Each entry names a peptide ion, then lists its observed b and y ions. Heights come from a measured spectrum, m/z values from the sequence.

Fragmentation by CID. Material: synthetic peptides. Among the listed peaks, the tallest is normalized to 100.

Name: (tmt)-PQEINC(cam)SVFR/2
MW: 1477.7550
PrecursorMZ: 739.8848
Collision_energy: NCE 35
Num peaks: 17
322.187 11 y2
421.256 8 y3
455.282 32 b2
508.288 11 y4
576.777 3 y9^2
584.324 100 b3
668.318 18 y5
697.408 63 b4
782.361 34 y6
811.451 29 b5
895.445 87 y7
971.482 16 b6
1024.488 37 y8
1058.514 32 b7
1152.547 16 y9
1157.582 47 b8
1304.651 42 b9

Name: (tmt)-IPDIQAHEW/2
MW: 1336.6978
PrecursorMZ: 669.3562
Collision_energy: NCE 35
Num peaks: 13
334.140 3 y2
343.254 17 b1
449.706 1 y7^2
471.199 12 y3
502.790 38 b7^2
542.236 6 y4
555.334 36 b3
567.311 100 b8^2
783.378 14 y6
796.477 17 b5
867.514 38 b6
995.458 15 y8
1004.573 10 b7

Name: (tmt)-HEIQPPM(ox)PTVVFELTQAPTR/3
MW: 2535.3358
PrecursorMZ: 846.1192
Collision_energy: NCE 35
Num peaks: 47
248.639 1 b2^2
369.211 3 b4^2
373.219 17 y3
393.727 1 y7^2
417.737 3 b5^2
444.257 35 y4
458.248 2 y8^2
466.264 2 b6^2
496.272 5 b2
531.783 3 y9^2
539.781 19 b7^2
572.315 19 y5
581.317 2 y10^2
588.308 2 b8^2
609.356 8 b3
630.851 10 y11^2
638.831 8 b9^2
673.363 30 y6
681.375 5 y12^2
688.366 22 b10^2
729.901 13 y13^2
737.414 100 b4
786.447 20 y7
803.419 17 y14^2
811.434 21 b12^2
834.467 12 b5
875.955 23 b13^2
900.472 100 y16^2
915.489 14 y8
931.520 2 b6
932.497 44 b14^2
964.501 2 y17^2
983.021 12 b15^2
1021.043 1 y18^2
1047.051 65 b16^2
1062.558 30 y9
1078.555 19 b7
1082.569 91 b17^2
1085.564 2 y19^2
1131.095 2 b18^2
1161.626 23 y10
1181.619 8 b19^2
1260.695 5 y11
1361.742 1 y12
1375.724 2 b10
1458.795 8 y13
1474.793 1 b11

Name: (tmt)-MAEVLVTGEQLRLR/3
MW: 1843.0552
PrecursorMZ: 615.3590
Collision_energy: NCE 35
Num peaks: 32
175.119 4 y1
222.656 2 y3^2
279.198 1 y4^2
288.203 12 y2
343.227 24 y5^2
361.211 10 b1
407.748 3 y6^2
432.248 7 b2
436.259 11 y7^2
444.304 4 y3
486.783 11 y8^2
536.317 12 y9^2
557.388 8 y4
561.290 43 b3
592.859 16 y10^2
642.393 39 y11^2
660.359 82 b4
685.447 13 y5
706.915 11 y12^2
742.433 45 y13^2
773.443 100 b5
778.937 84 b12^2
814.489 6 y6
835.479 64 b13^2
871.511 13 y7
872.511 37 b6
972.559 13 y8
973.559 13 b7
1030.580 2 b8
1071.627 11 y9
1159.623 6 b9
1400.766 1 b11

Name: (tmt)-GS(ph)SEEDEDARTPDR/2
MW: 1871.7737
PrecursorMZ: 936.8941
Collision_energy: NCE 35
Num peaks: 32
387.199 7 y3
415.709 2 y7^2
454.190 5 b2
488.246 7 y4
541.222 22 b3
602.265 3 y10^2
644.347 5 y5
666.787 4 y11^2
670.265 10 b4
693.275 4 b10^2
710.303 7 y12^2
715.385 96 y6
743.798 5 b11^2
792.325 15 b12^2
793.802 18 y13^2
799.307 18 b5
830.411 88 y7
849.838 31 b13^2
914.334 67 b6
959.454 41 y8
1043.377 15 b7
1074.481 11 y9
1158.404 100 b8
1203.524 9 y10
1229.441 3 b9
1332.566 2 y11
1385.542 7 b10
1419.598 8 y12
1486.590 6 b11
1583.642 5 b12
1586.597 1 y13
1698.669 42 b13

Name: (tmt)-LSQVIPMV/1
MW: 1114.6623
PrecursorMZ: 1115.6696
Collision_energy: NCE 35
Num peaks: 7
343.254 3 b1
430.286 5 b2
558.345 29 b3
657.413 64 b4
770.497 100 b5
867.550 1 b6
998.591 4 b7

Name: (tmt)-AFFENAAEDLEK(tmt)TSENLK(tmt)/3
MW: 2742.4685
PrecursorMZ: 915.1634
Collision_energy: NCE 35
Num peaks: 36
301.207 6 b1
376.276 12 y1
448.276 10 b2
489.360 6 y2
595.344 9 b3
603.403 16 y3
639.395 30 y7^2
703.916 5 y8^2
724.387 15 b4
732.445 5 y4
760.458 100 y9^2
817.972 14 y10^2
819.477 16 y5
838.430 13 b5
882.493 11 y11^2
918.012 3 y12^2
920.525 12 y6
953.530 6 y13^2
963.006 7 b13^2
980.504 7 b7
1006.522 4 b14^2
1010.552 25 y14^2
1071.044 11 b15^2
1075.073 8 y15^2
1109.547 10 b8
1128.065 12 b16^2
1148.607 12 y16^2
1184.607 20 b17^2
1222.141 17 y17^2
1224.573 44 b9
1277.783 7 y7
1337.657 4 b10
1406.826 3 y8
1466.700 11 b11
1519.910 2 y9
1634.937 2 y10

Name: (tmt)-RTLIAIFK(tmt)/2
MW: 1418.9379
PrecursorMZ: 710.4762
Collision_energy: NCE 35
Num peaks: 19
357.247 1 b4^2
376.276 80 y1
386.271 36 b1
392.766 2 b5^2
449.308 3 b6^2
487.319 7 b2
517.844 2 y7^2
522.842 8 b7^2
523.344 100 y2
600.403 14 b3
636.428 39 y3
707.465 1 y4
713.487 9 b4
784.524 29 b5
820.549 25 y5
897.608 44 b6
933.633 33 y6
1034.681 88 y7
1044.677 43 b7

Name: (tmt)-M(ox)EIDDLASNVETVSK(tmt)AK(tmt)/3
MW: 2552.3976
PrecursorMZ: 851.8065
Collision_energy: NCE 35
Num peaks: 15
376.276 50 y1
447.313 100 y2
546.363 50 y6^2
734.359 25 b4
760.956 50 y10^2
796.475 50 y11^2
891.603 75 y4
910.530 100 y13^2
968.044 25 y14^2
990.671 25 y5
1024.586 50 y15^2
1054.053 25 b15^2
1089.572 50 b16^2
1091.719 25 y6
1220.761 25 y7

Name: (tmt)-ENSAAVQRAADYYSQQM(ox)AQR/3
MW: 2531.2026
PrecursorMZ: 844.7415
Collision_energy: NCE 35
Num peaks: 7
671.849 100 b11^2
702.362 6 b5
753.381 6 b12^2
801.430 6 b6
1006.487 6 b16^2
1156.627 11 b9
1190.526 22 y9

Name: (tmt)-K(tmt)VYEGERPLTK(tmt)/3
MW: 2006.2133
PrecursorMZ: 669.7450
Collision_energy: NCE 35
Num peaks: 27
294.218 2 b1^2
344.234 5 y4^2
376.276 17 y1
422.284 33 y5^2
425.284 5 b3^2
477.323 14 y2
486.806 3 y6^2
489.805 14 b4^2
515.316 100 y7^2
518.316 3 b5^2
579.838 5 y8^2
582.837 16 b6^2
587.428 16 b1
590.407 7 y3
661.369 93 y9^2
686.497 10 b2
687.460 83 y4
710.904 17 y10^2
765.956 2 b9^2
816.480 9 b10^2
843.561 2 y5
849.560 9 b3
978.602 52 b4
1029.625 3 y7
1035.624 2 b5
1164.667 12 b6
1321.731 2 y9

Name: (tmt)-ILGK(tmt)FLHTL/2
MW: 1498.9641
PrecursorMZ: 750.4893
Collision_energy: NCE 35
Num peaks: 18
315.684 8 y5^2
343.254 18 b1
370.208 5 y3
435.812 3 b4^2
456.338 17 b2
509.347 12 b5^2
513.360 3 b3
565.889 32 b6^2
579.366 2 y8^2
630.361 2 y5
634.418 100 b7^2
684.942 63 b8^2
870.618 7 b4
987.619 2 y6
1017.686 9 b5
1044.640 14 y7
1130.770 22 b6
1157.724 17 y8

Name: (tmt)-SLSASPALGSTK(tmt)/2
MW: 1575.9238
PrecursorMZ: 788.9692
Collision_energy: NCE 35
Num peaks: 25
317.202 14 b1
376.276 20 y1
430.286 21 b2
451.779 1 y7^2
477.323 10 y2
517.318 29 b3
530.814 2 y9^2
564.355 13 y3
588.355 41 b4
621.377 42 y4
630.872 4 y11^2
675.387 70 b5
734.461 23 y5
772.440 8 b6
805.498 8 y6
843.477 18 b7
902.551 100 y7
956.561 28 b8
989.583 54 y8
1013.583 9 b9
1060.620 25 y9
1100.615 6 b10
1147.652 43 y10
1201.663 13 b11
1260.736 13 y11

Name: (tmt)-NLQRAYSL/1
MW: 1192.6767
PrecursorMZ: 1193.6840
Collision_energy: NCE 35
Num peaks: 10
344.213 14 b1
457.297 41 b2
585.356 74 b3
609.336 16 y5
737.394 17 y6
741.457 100 b4
812.494 25 b5
850.478 32 y7
975.557 48 b6
1062.589 83 b7